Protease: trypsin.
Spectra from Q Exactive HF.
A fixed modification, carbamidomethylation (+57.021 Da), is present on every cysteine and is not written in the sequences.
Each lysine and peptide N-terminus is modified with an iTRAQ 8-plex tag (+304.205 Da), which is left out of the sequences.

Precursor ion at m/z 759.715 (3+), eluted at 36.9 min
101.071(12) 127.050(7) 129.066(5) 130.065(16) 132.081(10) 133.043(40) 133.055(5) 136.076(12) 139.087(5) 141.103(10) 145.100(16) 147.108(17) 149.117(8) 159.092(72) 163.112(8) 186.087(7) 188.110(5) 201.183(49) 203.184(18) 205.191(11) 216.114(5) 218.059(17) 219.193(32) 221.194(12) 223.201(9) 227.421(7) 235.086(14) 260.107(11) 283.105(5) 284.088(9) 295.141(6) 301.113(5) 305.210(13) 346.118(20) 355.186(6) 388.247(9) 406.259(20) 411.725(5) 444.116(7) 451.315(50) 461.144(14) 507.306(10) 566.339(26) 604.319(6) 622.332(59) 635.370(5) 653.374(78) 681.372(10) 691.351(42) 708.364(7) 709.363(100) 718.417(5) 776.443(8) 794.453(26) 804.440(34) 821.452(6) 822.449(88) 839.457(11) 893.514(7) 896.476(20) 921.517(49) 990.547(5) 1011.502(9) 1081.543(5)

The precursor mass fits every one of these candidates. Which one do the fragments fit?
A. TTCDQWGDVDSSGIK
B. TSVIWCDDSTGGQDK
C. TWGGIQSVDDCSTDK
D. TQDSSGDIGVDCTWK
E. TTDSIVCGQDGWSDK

E
b and y ion matches: 3 for A, 3 for B, 3 for C, 2 for D and 13 for E.

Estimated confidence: 0.99
Marked peaks:
| m/z | ion |
|---|---|
| 101.071 | Q immonium |
| 133.043 | C(cam) immonium |
| 159.092 | W immonium |
| 186.087 | internal-GQ |
| 218.059 | internal-CG |
| 260.107 | internal-VC |
| 301.113 | internal-GQD |
| 305.210 | whole tag |
| 346.118 | internal-CGQ |
| 406.259 | b1+ |
| 451.315 | y1+ |
| 461.144 | internal-CGQD |
| 507.306 | b2+ |
| 566.339 | y2+ |
| 604.319 | b3-H2O+ |
| 622.332 | b3+ |
| 635.370 | y3-H2O+ |
| 653.374 | y3+ |
| 681.372 | a4+ |
| 691.351 | b4-H2O+ |
| 709.363 | b4+ |
| 794.453 | a5+ |
| 804.440 | b5-H2O+ |
| 822.449 | b5+ |
| 839.457 | y4+ |
| 896.476 | y5+ |
| 921.517 | b6+ |
| 1011.502 | y6+ |
| 1081.543 | b7+ |